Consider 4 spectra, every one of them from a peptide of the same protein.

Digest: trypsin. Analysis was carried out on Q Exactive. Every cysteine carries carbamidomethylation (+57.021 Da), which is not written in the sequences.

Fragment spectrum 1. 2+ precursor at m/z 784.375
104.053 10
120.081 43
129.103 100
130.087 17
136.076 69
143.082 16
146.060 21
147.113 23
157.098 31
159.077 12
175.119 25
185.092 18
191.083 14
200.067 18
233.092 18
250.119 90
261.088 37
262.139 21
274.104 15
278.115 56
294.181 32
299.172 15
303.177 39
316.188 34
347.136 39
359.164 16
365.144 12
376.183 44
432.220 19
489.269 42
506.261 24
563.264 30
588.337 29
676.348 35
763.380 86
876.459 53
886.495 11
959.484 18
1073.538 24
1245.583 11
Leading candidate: NYSMGEGGAIVINDK
Probability correct: 99%
Identified fragments: 104.05 = imm(M) | 129.10 = y1-H2O | 130.09 = y1-NH3 | 136.08 = imm(Y) | 147.11 = y1 | 250.12 = a2 | 261.09 = b2-NH3 | 262.14 = y2 | 278.12 = b2 | 299.17 = int(GGAI) | 347.14 = b3-H2O | 365.14 = b3 | 376.18 = y3 | 489.27 = y4 | 588.34 = y5 | 886.50 = y9

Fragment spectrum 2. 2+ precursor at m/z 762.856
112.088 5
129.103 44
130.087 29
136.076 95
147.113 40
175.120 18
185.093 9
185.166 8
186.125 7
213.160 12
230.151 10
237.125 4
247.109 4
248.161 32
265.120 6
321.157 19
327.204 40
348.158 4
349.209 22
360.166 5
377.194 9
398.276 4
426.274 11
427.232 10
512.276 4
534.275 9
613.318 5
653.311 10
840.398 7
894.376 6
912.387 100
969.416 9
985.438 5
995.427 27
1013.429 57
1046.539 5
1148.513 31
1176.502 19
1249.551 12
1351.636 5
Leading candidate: YGRFEGSDTYTTK
Probability correct: 99%
Identified fragments: 112.09 = imm(R-NH3) | 129.10 = y1-H2O | 130.09 = y1-NH3 | 136.08 = imm(Y) | 147.11 = y1 | 230.15 = y2-H2O | 237.13 = int(TY-CO) | 247.11 = int(TY-H2O) | 248.16 = y2 | 265.12 = int(TY) | 349.21 = y3 | 360.17 = b3-NH3 | 377.19 = b3 | 512.28 = y4 | 613.32 = y5 | 653.31 = b5 | 894.38 = b8-H2O | 912.39 = b8 | 985.44 = a9 | 995.43 = b9-H2O | 1013.43 = b9 | 1148.51 = y10 | 1176.50 = b10

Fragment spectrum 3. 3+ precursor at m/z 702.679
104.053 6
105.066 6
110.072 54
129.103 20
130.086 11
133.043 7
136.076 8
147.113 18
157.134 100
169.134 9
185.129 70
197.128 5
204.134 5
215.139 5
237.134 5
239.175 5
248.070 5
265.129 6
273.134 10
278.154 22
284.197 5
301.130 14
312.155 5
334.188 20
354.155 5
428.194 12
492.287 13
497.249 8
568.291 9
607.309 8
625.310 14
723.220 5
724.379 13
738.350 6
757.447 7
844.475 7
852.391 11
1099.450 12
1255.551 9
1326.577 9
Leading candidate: AIVPVHYAGVSCNMDTIMK
Probability correct: 99%
Identified fragments: 104.05 = imm(M) | 110.07 = imm(H) | 129.10 = y1-H2O | 130.09 = y1-NH3 | 133.04 = imm(C(cam)) | 136.08 = imm(Y) | 147.11 = y1 | 157.13 = a2 | 169.13 = int(VP-CO) | 185.13 = b2 | 197.13 = int(VP) | 215.14 = int(TI) | 237.13 = int(VH) | 248.07 = int(SC) | 273.13 = int(HY-CO) | 278.15 = y2 | 284.20 = b3 | 301.13 = int(HY) | 334.19 = int(PVH) | 492.29 = y4 | 497.25 = int(PVHY) | 568.29 = int(PVHYA) | 607.31 = y5 | 625.31 = int(PVHYAG) | 738.35 = y6 | 852.39 = y7 | 1099.45 = y9 | 1255.55 = y11 | 1326.58 = y12

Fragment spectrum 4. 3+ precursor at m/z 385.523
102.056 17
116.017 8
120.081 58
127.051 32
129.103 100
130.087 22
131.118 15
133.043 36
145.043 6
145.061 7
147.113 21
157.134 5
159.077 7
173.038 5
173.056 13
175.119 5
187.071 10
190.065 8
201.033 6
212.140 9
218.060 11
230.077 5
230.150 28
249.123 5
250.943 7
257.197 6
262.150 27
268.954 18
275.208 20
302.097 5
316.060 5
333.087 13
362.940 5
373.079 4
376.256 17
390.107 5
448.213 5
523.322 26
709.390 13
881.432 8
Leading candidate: ICGDGEFTKK
Probability correct: 99%
Identified fragments: 102.06 = imm(E) | 120.08 = imm(F) | 129.10 = y1-H2O | 130.09 = y1-NH3 | 133.04 = imm(C(cam)) | 147.11 = y1 | 230.08 = int(GDG) | 257.20 = y2-H2O | 275.21 = y2 | 302.10 = int(DGE) | 333.09 = int(CGD) | 376.26 = y3 | 390.11 = int(CGDG) | 523.32 = y4 | 709.39 = y6 | 881.43 = y8

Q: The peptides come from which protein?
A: dTDP-4-amino-4,6-dideoxygalactose transaminase (rffA, A0AAE6ITN6, Treponema phagedenis).

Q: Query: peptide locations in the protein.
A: ICGDGEFTKK (26-35), AIVPVHYAGVSCNMDTIMK (122-140), NYSMGEGGAIVINDK (182-196), YGRFEGSDTYTTK (332-344).

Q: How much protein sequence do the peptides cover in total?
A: They account for 57 of the protein's 378 residues (15%).